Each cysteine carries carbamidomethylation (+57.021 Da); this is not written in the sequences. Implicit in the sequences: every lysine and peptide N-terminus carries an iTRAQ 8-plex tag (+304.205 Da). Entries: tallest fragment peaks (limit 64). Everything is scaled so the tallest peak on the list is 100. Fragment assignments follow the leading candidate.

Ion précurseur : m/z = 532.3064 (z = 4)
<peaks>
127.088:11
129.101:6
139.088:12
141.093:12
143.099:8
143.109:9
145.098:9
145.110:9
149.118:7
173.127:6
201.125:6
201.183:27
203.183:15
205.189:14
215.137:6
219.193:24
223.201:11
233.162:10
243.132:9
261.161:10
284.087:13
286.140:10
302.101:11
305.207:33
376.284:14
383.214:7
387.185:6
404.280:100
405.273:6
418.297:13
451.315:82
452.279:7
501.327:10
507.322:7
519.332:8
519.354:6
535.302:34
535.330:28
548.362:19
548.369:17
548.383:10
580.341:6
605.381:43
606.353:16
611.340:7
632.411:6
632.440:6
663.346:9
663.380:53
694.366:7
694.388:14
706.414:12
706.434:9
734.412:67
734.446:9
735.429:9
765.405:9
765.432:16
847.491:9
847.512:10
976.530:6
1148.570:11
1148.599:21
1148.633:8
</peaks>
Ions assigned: 451.315 is y1 | 548.369 is y2 | 605.381 is y3 | 404.280 is b1 | 535.330 is b2 | 606.353 is b3 | 663.380 is b4 | 734.412 is b5 | 847.512 is b6 | 976.530 is b7 | 1148.599 is b9 | 376.284 is a1 | 507.322 is a2 | 215.137 is LE-CO internal | 233.162 is IF-CO internal | 243.132 is LE internal | 261.161 is IF internal | 286.140 is GDI internal
ID: VMAGALEGDIFIGPK, probability 0.65 or VMAGALEGDLFIGPK, probability 0.30

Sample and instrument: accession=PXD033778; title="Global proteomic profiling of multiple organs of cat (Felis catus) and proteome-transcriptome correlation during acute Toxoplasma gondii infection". Derived from Felis catus. Conditions of this sample: time: 7 days post-infection. The protease here was trypsin. Acquired on TripleTOF 5600.